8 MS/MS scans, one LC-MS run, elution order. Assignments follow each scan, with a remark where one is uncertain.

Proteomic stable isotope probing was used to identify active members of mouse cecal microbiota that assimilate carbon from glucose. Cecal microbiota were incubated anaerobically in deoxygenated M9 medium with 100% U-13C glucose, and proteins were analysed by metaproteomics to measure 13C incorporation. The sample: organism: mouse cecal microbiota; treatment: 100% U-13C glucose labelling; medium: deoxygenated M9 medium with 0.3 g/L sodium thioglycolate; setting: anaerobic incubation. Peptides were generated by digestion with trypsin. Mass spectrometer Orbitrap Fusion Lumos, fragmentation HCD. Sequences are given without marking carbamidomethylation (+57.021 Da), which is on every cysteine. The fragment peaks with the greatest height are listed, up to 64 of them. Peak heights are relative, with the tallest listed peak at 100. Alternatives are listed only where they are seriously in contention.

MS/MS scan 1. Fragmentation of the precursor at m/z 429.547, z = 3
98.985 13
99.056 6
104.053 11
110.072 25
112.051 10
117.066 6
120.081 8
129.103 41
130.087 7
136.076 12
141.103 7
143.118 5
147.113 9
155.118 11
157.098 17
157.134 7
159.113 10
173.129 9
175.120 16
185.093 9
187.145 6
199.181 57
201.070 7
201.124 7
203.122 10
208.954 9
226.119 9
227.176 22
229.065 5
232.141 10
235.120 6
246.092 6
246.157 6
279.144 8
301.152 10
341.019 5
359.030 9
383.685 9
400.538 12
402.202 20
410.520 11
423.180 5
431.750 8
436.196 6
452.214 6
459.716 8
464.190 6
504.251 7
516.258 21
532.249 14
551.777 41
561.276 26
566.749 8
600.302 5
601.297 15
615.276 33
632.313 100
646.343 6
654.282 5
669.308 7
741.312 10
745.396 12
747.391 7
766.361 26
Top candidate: SPALDSCPQRR [fairly confident]
Theoretical neutral mass: 1285.6197 Da
Annotated peaks:
98.985 13 ?
99.056 6 ?
104.053 11 ?
110.072 25 ?
112.051 10 ?
117.066 6 ?
120.081 8 ?
129.103 41 ?
130.087 7 ?
136.076 12 ?
141.103 7 ?
143.118 5 ?
147.113 9 ?
155.118 11 ?
157.098 17 a2
157.134 7 ?
159.113 10 ?
173.129 9 ?
175.120 16 y1
185.093 9 b2
187.145 6 ?
199.181 57 ?
201.070 7 ?
201.124 7 ?
203.122 10 ?
208.954 9 ?
226.119 9 ?
227.176 22 ?
229.065 5 ?
232.141 10 ?
235.120 6 ?
246.092 6 ?
246.157 6 ?
279.144 8 ?
301.152 10 ?
341.019 5 ?
359.030 9 ?
383.685 9 ?
400.538 12 y10+++
402.202 20 y6++
410.520 11 ?
423.180 5 ?
431.750 8 ?
436.196 6 ?
452.214 6 ?
459.716 8 y7++
464.190 6 ?
504.251 7 ?
516.258 21 y8++
532.249 14 ?
551.777 41 y9++
561.276 26 ?
566.749 8 ?
600.302 5 y10++
601.297 15 ?
615.276 33 ?
632.313 100 ?
646.343 6 ?
654.282 5 ?
669.308 7 ?
741.312 10 ?
745.396 12 ?
747.391 7 ?
766.361 26 ?

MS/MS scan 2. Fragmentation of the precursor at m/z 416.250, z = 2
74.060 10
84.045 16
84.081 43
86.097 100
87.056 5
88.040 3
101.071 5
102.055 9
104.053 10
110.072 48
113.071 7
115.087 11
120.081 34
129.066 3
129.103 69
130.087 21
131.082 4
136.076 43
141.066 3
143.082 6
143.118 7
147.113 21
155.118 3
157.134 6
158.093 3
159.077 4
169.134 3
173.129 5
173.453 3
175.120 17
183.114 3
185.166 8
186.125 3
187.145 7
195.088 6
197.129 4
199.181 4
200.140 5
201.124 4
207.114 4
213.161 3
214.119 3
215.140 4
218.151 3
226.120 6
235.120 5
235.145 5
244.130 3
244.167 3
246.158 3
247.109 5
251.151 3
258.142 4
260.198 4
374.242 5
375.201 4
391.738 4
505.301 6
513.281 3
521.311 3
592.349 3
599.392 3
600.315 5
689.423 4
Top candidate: AAAISTGLK [tentative]
Annotated peaks:
74.060 10 Imm-T
84.045 16 ?
84.081 43 Imm-K-NH3
86.097 100 Imm-L/I
87.056 5 ?
88.040 3 ?
101.071 5 ?
102.055 9 ?
104.053 10 ?
110.072 48 ?
113.071 7 ?
115.087 11 a2
120.081 34 ?
129.066 3 ?
129.103 69 y1-H2O
130.087 21 y1-NH3
131.082 4 ?
136.076 43 ?
141.066 3 ?
143.082 6 b2
143.118 7 ?
147.113 21 y1
155.118 3 ?
157.134 6 ?
158.093 3 ?
159.077 4 ?
169.134 3 ?
173.129 5 ?
173.453 3 ?
175.120 17 ?
183.114 3 ?
185.166 8 ?
186.125 3 a3
187.145 7 ?
195.088 6 ?
197.129 4 ?
199.181 4 ?
200.140 5 ?
201.124 4 y4-NH3++
207.114 4 ?
213.161 3 ?
214.119 3 b3
215.140 4 ?
218.151 3 ?
226.120 6 ?
235.120 5 ?
235.145 5 ?
244.130 3 ?
244.167 3 ?
246.158 3 ?
247.109 5 ?
251.151 3 ?
258.142 4 ?
260.198 4 y2
374.242 5 ?
375.201 4 ?
391.738 4 ?
505.301 6 y5
513.281 3 ?
521.311 3 ?
592.349 3 ?
599.392 3 ?
600.315 5 ?
689.423 4 y7

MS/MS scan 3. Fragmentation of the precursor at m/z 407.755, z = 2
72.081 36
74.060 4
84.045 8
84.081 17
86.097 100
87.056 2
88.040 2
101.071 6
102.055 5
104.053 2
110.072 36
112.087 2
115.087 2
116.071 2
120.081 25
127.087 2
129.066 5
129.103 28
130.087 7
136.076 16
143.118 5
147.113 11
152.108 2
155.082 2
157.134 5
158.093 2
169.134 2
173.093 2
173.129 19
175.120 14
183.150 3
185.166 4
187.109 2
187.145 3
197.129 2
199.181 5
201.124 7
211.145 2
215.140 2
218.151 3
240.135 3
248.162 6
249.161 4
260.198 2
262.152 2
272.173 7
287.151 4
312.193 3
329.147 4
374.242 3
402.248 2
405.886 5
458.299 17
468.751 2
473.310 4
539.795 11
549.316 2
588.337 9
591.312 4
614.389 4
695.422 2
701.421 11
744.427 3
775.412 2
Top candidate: ISGVPITK [leaning]
Annotated peaks:
72.081 36 Imm-V
74.060 4 Imm-T
84.045 8 ?
84.081 17 Imm-K-NH3
86.097 100 Imm-L/I
87.056 2 ?
88.040 2 ?
101.071 6 ?
102.055 5 ?
104.053 2 ?
110.072 36 ?
112.087 2 ?
115.087 2 ?
116.071 2 ?
120.081 25 ?
127.087 2 ?
129.066 5 ?
129.103 28 y1-H2O
130.087 7 y1-NH3
136.076 16 ?
143.118 5 ?
147.113 11 y1
152.108 2 ?
155.082 2 ?
157.134 5 ?
158.093 2 ?
169.134 2 internal VP-CO
173.093 2 ?
173.129 19 a2
175.120 14 ?
183.150 3 internal PI-CO
185.166 4 ?
187.109 2 ?
187.145 3 internal IT-CO
197.129 2 internal VP
199.181 5 ?
201.124 7 b2
211.145 2 internal PI
215.140 2 internal IT
218.151 3 ?
240.135 3 b3-H2O
248.162 6 y2
249.161 4 ?
260.198 2 ?
262.152 2 ?
272.173 7 ?
287.151 4 ?
312.193 3 internal PIT
329.147 4 ?
374.242 3 ?
402.248 2 ?
405.886 5 ?
458.299 17 y4
468.751 2 ?
473.310 4 ?
539.795 11 ?
549.316 2 ?
588.337 9 ?
591.312 4 ?
614.389 4 y6
695.422 2 ?
701.421 11 y7
744.427 3 ?
775.412 2 ?

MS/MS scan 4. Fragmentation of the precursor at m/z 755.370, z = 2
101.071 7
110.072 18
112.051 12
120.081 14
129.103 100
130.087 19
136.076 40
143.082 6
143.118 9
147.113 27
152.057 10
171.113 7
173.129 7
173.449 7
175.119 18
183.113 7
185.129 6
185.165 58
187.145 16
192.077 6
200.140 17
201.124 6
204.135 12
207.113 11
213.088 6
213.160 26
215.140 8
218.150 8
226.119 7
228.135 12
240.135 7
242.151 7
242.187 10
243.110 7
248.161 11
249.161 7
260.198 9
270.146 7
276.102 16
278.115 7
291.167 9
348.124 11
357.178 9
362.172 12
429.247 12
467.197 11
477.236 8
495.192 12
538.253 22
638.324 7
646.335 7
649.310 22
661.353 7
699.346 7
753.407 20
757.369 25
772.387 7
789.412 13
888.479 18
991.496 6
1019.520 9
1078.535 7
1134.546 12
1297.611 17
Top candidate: AYSYHNQLELSGK [fairly confident]
Theoretical neutral mass: 1508.7260 Da
Annotated peaks:
101.071 7 Imm-Q
110.072 18 Imm-H
112.051 12 ?
120.081 14 ?
129.103 100 y1-H2O
130.087 19 y1-NH3
136.076 40 Imm-Y
143.082 6 ?
143.118 9 ?
147.113 27 y1
152.057 10 ?
171.113 7 ?
173.129 7 ?
173.449 7 ?
175.119 18 ?
183.113 7 ?
185.129 6 ?
185.165 58 ?
187.145 16 ?
192.077 6 ?
200.140 17 ?
201.124 6 ?
204.135 12 y2
207.113 11 a2
213.088 6 ?
213.160 26 ?
215.140 8 ?
218.150 8 ?
226.119 7 ?
228.135 12 ?
240.135 7 ?
242.151 7 ?
242.187 10 ?
243.110 7 ?
248.161 11 ?
249.161 7 ?
260.198 9 ?
270.146 7 ?
276.102 16 ?
278.115 7 ?
291.167 9 y3
348.124 11 ?
357.178 9 ?
362.172 12 ?
429.247 12 ?
467.197 11 b4-H2O
477.236 8 ?
495.192 12 ?
538.253 22 ?
638.324 7 y11++
646.335 7 ?
649.310 22 ?
661.353 7 ?
699.346 7 ?
753.407 20 ?
757.369 25 ?
772.387 7 ?
789.412 13 ?
888.479 18 y8
991.496 6 ?
1019.520 9 ?
1078.535 7 ?
1134.546 12 ?
1297.611 17 ?

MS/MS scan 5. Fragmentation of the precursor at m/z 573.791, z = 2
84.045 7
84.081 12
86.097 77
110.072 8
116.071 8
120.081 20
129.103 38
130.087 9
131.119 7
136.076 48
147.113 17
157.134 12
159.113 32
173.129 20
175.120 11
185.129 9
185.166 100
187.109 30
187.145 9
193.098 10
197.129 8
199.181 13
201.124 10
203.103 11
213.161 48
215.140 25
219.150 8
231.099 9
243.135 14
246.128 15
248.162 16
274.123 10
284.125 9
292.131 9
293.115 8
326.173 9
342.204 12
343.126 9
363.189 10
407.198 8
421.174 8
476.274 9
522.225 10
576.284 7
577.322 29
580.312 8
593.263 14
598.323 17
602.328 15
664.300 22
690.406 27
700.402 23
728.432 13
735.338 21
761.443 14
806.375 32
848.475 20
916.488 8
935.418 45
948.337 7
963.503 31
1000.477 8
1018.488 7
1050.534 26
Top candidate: unidentified

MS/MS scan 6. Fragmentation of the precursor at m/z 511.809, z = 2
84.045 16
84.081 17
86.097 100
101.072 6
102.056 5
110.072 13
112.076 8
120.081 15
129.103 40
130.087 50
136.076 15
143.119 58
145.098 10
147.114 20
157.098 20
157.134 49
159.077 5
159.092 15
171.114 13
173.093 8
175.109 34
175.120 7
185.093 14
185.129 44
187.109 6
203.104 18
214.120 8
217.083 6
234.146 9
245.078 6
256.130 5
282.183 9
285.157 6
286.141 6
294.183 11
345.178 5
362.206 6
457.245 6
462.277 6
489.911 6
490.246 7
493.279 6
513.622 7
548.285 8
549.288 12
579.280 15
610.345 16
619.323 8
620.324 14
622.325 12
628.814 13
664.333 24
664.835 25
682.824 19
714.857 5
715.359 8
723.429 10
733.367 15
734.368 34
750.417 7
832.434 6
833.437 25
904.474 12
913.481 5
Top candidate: VSILGHLQR [leaning]
Annotated peaks:
84.045 16 Imm-Q-NH3
84.081 17 ?
86.097 100 Imm-L/I
101.072 6 Imm-Q
102.056 5 ?
110.072 13 Imm-H
112.076 8 ?
120.081 15 ?
129.103 40 ?
130.087 50 ?
136.076 15 ?
143.119 58 ?
145.098 10 ?
147.114 20 ?
157.098 20 ?
157.134 49 ?
159.077 5 ?
159.092 15 ?
171.114 13 ?
173.093 8 ?
175.109 34 ?
175.120 7 y1
185.093 14 ?
185.129 44 ?
187.109 6 b2
203.104 18 ?
214.120 8 ?
217.083 6 ?
234.146 9 ?
245.078 6 ?
256.130 5 ?
282.183 9 b3-H2O
285.157 6 ?
286.141 6 ?
294.183 11 ?
345.178 5 ?
362.206 6 ?
457.245 6 ?
462.277 6 y8++
489.911 6 ?
490.246 7 ?
493.279 6 ?
513.622 7 ?
548.285 8 ?
549.288 12 ?
579.280 15 ?
610.345 16 y5
619.323 8 ?
620.324 14 ?
622.325 12 ?
628.814 13 ?
664.333 24 ?
664.835 25 ?
682.824 19 ?
714.857 5 ?
715.359 8 ?
723.429 10 y6
733.367 15 ?
734.368 34 ?
750.417 7 ?
832.434 6 ?
833.437 25 ?
904.474 12 ?
913.481 5 ?

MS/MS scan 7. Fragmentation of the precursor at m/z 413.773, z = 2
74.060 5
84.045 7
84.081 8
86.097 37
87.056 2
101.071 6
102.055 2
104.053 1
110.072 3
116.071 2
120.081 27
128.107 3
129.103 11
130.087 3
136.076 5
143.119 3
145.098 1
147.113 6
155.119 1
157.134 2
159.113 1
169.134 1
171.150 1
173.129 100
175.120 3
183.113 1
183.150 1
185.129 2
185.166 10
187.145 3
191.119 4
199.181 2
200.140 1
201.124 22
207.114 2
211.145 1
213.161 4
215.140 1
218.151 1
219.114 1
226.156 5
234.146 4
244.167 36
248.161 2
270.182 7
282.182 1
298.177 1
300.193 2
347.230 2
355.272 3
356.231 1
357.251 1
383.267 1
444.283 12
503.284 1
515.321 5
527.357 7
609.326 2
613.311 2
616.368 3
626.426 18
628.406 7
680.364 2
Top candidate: TVVLGLPK [tentative] / LSVAVIPK [doubtful]
The fragments do not clearly separate these candidates.
Annotated peaks, taking the likeliest candidate:
74.060 5 a1
84.045 7 ?
84.081 8 Imm-K-NH3
86.097 37 Imm-L/I
87.056 2 ?
101.071 6 ?
102.055 2 ?
104.053 1 ?
110.072 3 ?
116.071 2 ?
120.081 27 ?
128.107 3 ?
129.103 11 y1-H2O
130.087 3 y1-NH3
136.076 5 ?
143.119 3 ?
145.098 1 ?
147.113 6 y1
155.119 1 ?
157.134 2 ?
159.113 1 ?
169.134 1 ?
171.150 1 ?
173.129 100 a2
175.120 3 ?
183.113 1 b2-H2O
183.150 1 internal LP-CO
185.129 2 ?
185.166 10 internal VL-CO
187.145 3 ?
191.119 4 ?
199.181 2 ?
200.140 1 ?
201.124 22 b2
207.114 2 ?
211.145 1 internal LP
213.161 4 internal VL
215.140 1 ?
218.151 1 ?
219.114 1 ?
226.156 5 y2-H2O
234.146 4 ?
244.167 36 y2
248.161 2 ?
270.182 7 internal VLG
282.182 1 b3-H2O
298.177 1 ?
300.193 2 b3
347.230 2 ?
355.272 3 ?
356.231 1 ?
357.251 1 y3
383.267 1 internal VLGL
444.283 12 ?
503.284 1 ?
515.321 5 ?
527.357 7 y5
609.326 2 ?
613.311 2 ?
616.368 3 ?
626.426 18 y6
628.406 7 ?
680.364 2 ?

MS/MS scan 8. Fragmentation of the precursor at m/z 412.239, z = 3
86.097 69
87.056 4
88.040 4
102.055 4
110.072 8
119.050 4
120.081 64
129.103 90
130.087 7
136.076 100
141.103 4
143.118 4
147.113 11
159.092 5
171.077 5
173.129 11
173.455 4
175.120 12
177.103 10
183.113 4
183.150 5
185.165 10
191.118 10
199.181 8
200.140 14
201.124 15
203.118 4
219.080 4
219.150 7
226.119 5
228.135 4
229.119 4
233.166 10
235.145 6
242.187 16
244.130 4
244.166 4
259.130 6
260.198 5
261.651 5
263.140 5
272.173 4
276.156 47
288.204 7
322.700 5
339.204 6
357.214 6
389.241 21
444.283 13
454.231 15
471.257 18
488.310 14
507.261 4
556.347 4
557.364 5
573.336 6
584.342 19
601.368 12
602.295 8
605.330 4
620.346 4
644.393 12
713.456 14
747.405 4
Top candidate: NLKDIYVIKE [fairly confident]
Theoretical neutral mass: 1233.6969 Da
Annotated peaks:
86.097 69 Imm-L/I
87.056 4 a1
88.040 4 Imm-D
102.055 4 Imm-E
110.072 8 ?
119.050 4 ?
120.081 64 ?
129.103 90 ?
130.087 7 ?
136.076 100 Imm-Y
141.103 4 ?
143.118 4 ?
147.113 11 ?
159.092 5 ?
171.077 5 ?
173.129 11 ?
173.455 4 ?
175.120 12 ?
177.103 10 ?
183.113 4 ?
183.150 5 ?
185.165 10 ?
191.118 10 ?
199.181 8 ?
200.140 14 a2
201.124 15 internal DI-CO
203.118 4 ?
219.080 4 ?
219.150 7 ?
226.119 5 ?
228.135 4 b2
229.119 4 internal DI
233.166 10 ?
235.145 6 internal YV-CO
242.187 16 internal LK
244.130 4 internal KD
244.166 4 ?
259.130 6 y2-NH3
260.198 5 ?
261.651 5 ?
263.140 5 internal YV
272.173 4 ?
276.156 47 y2
288.204 7 ?
322.700 5 ?
339.204 6 b3-NH3
357.214 6 internal LKD
389.241 21 y3
444.283 13 ?
454.231 15 b4-NH3
471.257 18 b4
488.310 14 y4
507.261 4 ?
556.347 4 a5
557.364 5 ?
573.336 6 ?
584.342 19 b5
601.368 12 ?
602.295 8 ?
605.330 4 ?
620.346 4 ?
644.393 12 ?
713.456 14 ?
747.405 4 b6